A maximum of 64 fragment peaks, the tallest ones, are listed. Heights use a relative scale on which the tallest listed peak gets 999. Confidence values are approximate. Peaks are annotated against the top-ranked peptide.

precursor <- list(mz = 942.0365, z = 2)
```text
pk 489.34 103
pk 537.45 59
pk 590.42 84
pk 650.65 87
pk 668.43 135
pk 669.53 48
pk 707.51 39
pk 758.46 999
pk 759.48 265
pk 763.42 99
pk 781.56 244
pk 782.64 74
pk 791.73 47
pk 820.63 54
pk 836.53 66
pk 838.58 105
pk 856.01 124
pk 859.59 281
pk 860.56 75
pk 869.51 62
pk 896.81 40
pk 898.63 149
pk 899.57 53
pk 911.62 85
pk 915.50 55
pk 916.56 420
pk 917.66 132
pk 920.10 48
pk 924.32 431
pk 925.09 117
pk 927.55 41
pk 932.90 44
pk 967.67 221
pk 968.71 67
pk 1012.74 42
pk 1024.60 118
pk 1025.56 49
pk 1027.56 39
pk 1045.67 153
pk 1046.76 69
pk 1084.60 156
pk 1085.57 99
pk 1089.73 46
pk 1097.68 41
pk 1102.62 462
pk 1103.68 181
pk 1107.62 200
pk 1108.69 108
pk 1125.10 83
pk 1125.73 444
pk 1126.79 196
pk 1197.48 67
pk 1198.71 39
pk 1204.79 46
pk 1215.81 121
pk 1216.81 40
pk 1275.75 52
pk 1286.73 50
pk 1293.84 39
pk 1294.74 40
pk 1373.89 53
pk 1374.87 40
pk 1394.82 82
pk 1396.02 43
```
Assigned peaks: {"y4": 489.34, "y5": 590.42, "b7": 668.43, "b7 M+1": 669.53, "y7": 758.46, "y7 M+1": 759.48, "b8": 781.56, "b8 M+1": 782.64, "b9-H2O": 820.63, "b9": 838.58, "y8": 859.59, "y8 M+1": 860.56, "y9-H2O": 898.63, "y9": 916.56, "y9 M+1": 917.66, "b10": 967.67, "b10 M+1": 968.71, "b11": 1024.60, "b11 M+1": 1025.56, "y10-H2O": 1027.56, "y10": 1045.67, "y10 M+1": 1046.76, "y11-H2O": 1084.60, "a12": 1097.68, "y11": 1102.62, "y11 M+1": 1103.68, "b12-H2O": 1107.62, "b12-H2O M+1": 1108.69, "b12": 1125.73, "b12 M+1": 1126.79, "b13-H2O": 1204.79, "y12": 1215.81, "y12 M+1": 1216.81, "b14-H2O": 1275.75, "y13": 1286.73, "b14": 1293.84, "b14 M+1": 1294.74, "y14": 1373.89, "y14 M+1": 1374.87, "b15": 1394.82, "b15 M+1": 1396.02}
Possible peptides:
#1 VIALLSALGEGTPATSINR - near certain, 99%
PTMs: none
Molecular formula: C82H143N23O27
Intensity explained: 77%
Backbone bonds with an ion: 10 of 18
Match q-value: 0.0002
Observed mass: 1882.058 Da
Order taken from the database: V1-L5, P13-A14, S16-R19

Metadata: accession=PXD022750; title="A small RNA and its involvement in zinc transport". Source organism: Haloferax volcanii. Experimental condition: strain: H66; genotype: wild type; material: cells; extract: cytosolic fraction; medium: Hv-Ca medium with uracil; time: exponential phase (OD650 0.6-0.74). Protein cleavage by trypsin. MS/MS on LTQ Orbitrap Velos, fragmentation by CID. Fragment masses are of low resolution, good to about 0.5 m/z.